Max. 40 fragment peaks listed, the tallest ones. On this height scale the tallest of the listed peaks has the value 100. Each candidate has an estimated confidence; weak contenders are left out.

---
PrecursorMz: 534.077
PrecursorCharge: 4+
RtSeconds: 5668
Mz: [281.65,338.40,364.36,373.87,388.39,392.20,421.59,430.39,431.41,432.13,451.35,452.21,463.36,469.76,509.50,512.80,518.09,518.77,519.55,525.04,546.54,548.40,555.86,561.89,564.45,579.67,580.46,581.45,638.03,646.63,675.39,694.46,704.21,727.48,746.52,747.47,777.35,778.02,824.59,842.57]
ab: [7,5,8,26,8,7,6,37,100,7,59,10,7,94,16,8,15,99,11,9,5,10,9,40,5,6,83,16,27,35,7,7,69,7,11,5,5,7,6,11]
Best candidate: [TMTpro]-LQEALK[TMTpro]DFEK[TMTpro] [confident, 99%]
PTMs: a TMTpro tag on the N-terminus, a TMTpro tag on K6 and a TMTpro tag on K10
Matched intensity: 44%
Backbone bonds with an ion: 8 of 9
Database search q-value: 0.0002
Source protein: Serine/threonine-protein phosphatase 4 regulatory subunit 2 (PPP4R2, Q9NY27)
Protein positions: 6-15
Observed mass: 2132.279 Da
Fragment assignments: 580.46 y2; 704.21 b7 2+; 451.35 y1; 430.39 b5 2+; 646.63 b6 2+; 373.87 b4 2+; 581.45 y2 M+1; 842.57 y4; 746.52 b4; 452.21 y1 M+1; 364.36 y3 2+; 694.46 y6 2+; 675.39 b3; 727.48 y3; 824.59 y4-H2O; 546.54 b2; 747.47 b4 M+1

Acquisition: Organism of origin: Homo sapiens. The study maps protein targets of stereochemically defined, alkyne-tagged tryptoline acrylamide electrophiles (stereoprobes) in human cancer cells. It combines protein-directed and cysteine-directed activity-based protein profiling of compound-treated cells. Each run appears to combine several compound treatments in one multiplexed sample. Recorded for this sample: strain: Ramos; material: cells. The sample was digested using trypsin. Precursors were fragmented using CID. Fragment masses are of low resolution, good to about 0.5 m/z.